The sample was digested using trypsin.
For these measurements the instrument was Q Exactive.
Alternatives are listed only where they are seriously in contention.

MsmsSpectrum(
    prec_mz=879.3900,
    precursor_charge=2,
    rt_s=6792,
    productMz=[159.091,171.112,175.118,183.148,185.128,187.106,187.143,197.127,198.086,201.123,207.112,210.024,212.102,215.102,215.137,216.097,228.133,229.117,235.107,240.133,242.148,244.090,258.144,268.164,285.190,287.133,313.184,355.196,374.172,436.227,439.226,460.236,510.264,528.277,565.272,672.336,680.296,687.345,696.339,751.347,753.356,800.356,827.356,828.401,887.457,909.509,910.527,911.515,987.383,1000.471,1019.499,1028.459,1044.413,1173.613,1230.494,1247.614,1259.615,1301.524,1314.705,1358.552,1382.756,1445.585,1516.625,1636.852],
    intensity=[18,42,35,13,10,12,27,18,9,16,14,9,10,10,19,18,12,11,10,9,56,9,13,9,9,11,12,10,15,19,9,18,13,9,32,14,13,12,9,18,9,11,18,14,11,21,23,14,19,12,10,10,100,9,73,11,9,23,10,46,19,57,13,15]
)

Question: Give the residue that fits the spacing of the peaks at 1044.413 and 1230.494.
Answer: Spacing 186.081 -> tryptophan (W), residue mass 186.079.

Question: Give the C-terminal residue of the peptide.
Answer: R, that is, arginine.

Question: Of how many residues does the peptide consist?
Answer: The peptide is 15 residues long.

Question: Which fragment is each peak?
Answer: 159.09: imm W, 175.12: y(1), 201.12: b(2), 287.13: internal SQA, 436.23: y(3), 439.23: b(5)-H2O, 510.26: b(6)-H2O, 528.28: b(6), 565.27: y(4), 680.30: y(5), 696.34: b(7)-H2O, 753.36: b(8)-H2O, 827.36: y(6), 987.38: y(7), 1044.41: y(8), 1230.49: y(9), 1301.52: y(10), 1358.55: y(11)

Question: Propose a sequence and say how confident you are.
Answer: LSQAGAWGC(cam)FDEFNR 0.99

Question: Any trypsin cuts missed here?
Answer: No, none.

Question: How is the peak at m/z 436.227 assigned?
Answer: What appears at m/z 436.227 is y(3), namely the last 3 residues (FNR), charge 1+.